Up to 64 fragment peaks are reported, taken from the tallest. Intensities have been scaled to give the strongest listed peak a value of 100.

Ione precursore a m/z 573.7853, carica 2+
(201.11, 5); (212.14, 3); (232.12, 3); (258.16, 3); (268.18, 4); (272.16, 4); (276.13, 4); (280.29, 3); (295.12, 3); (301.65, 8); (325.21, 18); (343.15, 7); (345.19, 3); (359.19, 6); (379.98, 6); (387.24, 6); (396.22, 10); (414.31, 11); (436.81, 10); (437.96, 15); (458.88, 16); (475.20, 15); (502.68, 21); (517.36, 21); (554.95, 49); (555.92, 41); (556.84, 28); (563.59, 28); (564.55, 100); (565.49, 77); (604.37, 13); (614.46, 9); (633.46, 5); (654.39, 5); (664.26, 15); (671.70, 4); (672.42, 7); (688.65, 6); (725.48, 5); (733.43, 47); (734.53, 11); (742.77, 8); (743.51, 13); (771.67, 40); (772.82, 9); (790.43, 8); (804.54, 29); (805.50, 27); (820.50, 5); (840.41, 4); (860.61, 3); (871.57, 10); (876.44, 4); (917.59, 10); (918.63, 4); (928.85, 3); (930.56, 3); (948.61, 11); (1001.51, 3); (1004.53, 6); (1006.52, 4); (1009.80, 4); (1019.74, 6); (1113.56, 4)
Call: AASLAEEAQEK
How sure: 99%
Mods: none
Formula: C47H79N13O20
Precursor mass error: -0.3 ppm
Matched intensity: 38%
Observed mass: 1145.556 Da
Stretches of unproven order: E10-K11
Ions assigned: 564.55 = precursor-H2O^2, 733.43 = y6, 804.54 = y7, 325.21 = b4-H2O, 475.20 = y4, 604.37 = y5, 743.51 = b8, 734.53 = y6 13C, 414.31 = b5, 917.59 = y8, 871.57 = b9, 343.15 = b4, 672.42 = b7, 387.24 = y3-NH3, 1004.53 = y9, 725.48 = b8-H2O, 654.39 = b7-H2O, 276.13 = y2, 918.63 = y8 13C, 258.16 = y2-H2O, 212.14 = b3-H2O

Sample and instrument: Taxon: Populus tremula x Populus alba. Recorded for this sample: strain: INRA 717-1B4; material: leaf; extract: chitin bead affinity pull-down, SDS-PAGE gel slice in-gel tryptic digest. Digestion was done with trypsin. Analysis was carried out on LTQ Orbitrap Velos. MS2 resolution: low (0.5 m/z tolerance).